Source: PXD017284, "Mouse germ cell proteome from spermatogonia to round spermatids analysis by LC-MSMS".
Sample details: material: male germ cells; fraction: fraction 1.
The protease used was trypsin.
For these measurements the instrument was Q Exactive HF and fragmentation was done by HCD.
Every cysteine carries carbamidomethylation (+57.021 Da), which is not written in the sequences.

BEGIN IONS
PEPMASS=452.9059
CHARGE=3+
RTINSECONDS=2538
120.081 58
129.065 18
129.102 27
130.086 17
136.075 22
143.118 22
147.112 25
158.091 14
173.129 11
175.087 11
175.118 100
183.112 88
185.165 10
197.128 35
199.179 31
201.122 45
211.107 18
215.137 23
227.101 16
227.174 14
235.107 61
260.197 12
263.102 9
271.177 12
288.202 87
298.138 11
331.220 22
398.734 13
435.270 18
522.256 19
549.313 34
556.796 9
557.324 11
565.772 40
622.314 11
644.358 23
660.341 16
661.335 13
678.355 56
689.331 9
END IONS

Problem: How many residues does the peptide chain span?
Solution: It contains 11 residues.

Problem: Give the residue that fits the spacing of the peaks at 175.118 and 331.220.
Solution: The residue matching the gap of 156.102 is arginine (R), residue mass 156.101.

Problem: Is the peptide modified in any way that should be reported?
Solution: No, nothing to report.

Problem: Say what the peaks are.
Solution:
175.118: y1
331.220: y2
522.256: y8++
565.772: y9++
622.314: y10++
227.174: b2
158.091: y1-NH3
199.179: a2

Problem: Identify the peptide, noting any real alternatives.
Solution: ILSPEELEDRR
ID confidence: near certain

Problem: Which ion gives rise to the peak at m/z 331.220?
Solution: Assignment for m/z 331.220: y2, i.e. the last 2 residues (RR), charge 1+.